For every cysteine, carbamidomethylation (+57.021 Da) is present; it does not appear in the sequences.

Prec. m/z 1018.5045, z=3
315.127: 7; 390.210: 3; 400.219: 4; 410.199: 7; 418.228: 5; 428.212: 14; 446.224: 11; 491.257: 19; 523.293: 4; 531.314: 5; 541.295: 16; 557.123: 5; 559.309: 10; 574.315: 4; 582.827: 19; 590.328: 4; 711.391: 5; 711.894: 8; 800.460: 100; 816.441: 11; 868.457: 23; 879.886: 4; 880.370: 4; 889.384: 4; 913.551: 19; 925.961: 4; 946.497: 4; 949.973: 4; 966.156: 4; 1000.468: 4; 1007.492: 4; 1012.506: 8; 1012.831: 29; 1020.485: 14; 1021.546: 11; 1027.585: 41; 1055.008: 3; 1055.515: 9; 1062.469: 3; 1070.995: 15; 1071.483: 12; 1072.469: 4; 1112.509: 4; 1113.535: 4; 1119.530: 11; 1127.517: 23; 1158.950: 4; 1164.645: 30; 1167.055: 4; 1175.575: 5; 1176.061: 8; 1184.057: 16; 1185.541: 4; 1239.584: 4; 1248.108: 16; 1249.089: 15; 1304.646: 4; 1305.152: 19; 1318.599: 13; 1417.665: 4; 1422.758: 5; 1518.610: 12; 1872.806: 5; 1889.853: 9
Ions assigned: 390.21 is y3 +SQR, 491.26 is y4 +T, 590.33 is y5 +V, 800.46 is y7 +PL, 913.55 is y8 +L, 1027.59 is y9 +N, 1164.65 is y10 +H, 582.83 is y10++, 711.39 is y13++ +GSI, 868.46 is y16++ +GQE, 925.96 is y17++ +D, 1055.01 is y19++ +EE, 1119.53 is y20++ +E, 1184.06 is y21++ +E, 1248.11 is y22++ +K, 1304.65 is y23++ +L, 446.22 is b5, 559.31 is b6 +L, 816.44 is b8 +KE, 1318.60 is b12, 1889.85 is b18, 1071.00 is b20++ +HN, 1127.52 is b21++ +L, 1176.06 is b22++ +P, 574.32 is y10-NH3++, 1239.58 is y22-NH3++, 315.13 is b4-H2O, 428.21 is b5-H2O, 541.30 is b6-H2O, 400.22 is b8-NH3++, 1185.54 is b11-H2O, 879.89 is b17-H2O++, 880.37 is b17-NH3++, 1872.81 is b18-NH3, 1062.47 is b20-NH3++, 1167.06 is b22-H2O++, 418.23 is a5, 531.31 is a6, 1012.51 is prec-H2O+++, 1012.83 is prec-NH3+++, 711.89 is y13++ isotope, 1055.52 is y19++ isotope
Assignment: TGSSLLKEEEEDGQEGSIHNLPLVTSQR
Estimated probability: 0.99
Modified residues: none; Matched intensity: 78%; Cleavages seen: 16 of 27; Protein: WD repeat and HMG-box DNA-binding protein 1 (WDHD1, O75717)

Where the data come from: Source species: Homo sapiens. Sample conditions: strain: K562; treatment: none (nuclear proteome); extract: nuclear extract, FASP digest; method: label-free, SAX fractionation; fraction: SAX pH 4. The sample was digested using trypsin. Fragmentation = HCD.